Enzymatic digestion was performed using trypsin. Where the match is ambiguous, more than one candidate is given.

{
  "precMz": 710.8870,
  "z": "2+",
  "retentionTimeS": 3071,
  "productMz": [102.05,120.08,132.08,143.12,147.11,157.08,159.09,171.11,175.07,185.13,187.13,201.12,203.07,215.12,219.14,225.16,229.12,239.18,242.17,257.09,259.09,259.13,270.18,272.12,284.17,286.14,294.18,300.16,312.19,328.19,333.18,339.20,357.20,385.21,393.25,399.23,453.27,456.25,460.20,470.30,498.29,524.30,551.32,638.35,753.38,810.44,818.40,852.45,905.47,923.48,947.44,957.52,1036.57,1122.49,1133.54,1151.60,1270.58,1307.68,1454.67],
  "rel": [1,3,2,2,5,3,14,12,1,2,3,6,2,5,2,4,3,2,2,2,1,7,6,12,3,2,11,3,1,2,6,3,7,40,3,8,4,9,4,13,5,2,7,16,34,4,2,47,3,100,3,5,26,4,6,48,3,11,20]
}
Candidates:
1. LGVDIAVDSTGVFK	near certain
Formula: C64H105N15O21
Error: -1.1 ppm
Intensity explained: 74%
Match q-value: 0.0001
Annotation:
  120.08 immonium F
  143.12 a2
  147.11 y1
  171.11 b2
  175.07 internal DS-CO
  185.13 internal IA
  201.12 internal DI-CO
  203.07 internal DS
  229.12 internal DI
  270.18 b3
  272.12 internal GVD
  286.14 internal AVD
  294.18 y2
  300.16 internal DIA
  328.19 internal VDI
  385.21 b4
  393.25 y3
  399.23 internal VDIA
  498.29 b5
  551.32 y5
  638.35 y6
  753.38 y7
  852.45 y8
  905.47 y9-H2O
  923.48 y9
  1036.57 y10
  1151.60 y11
  1307.68 y13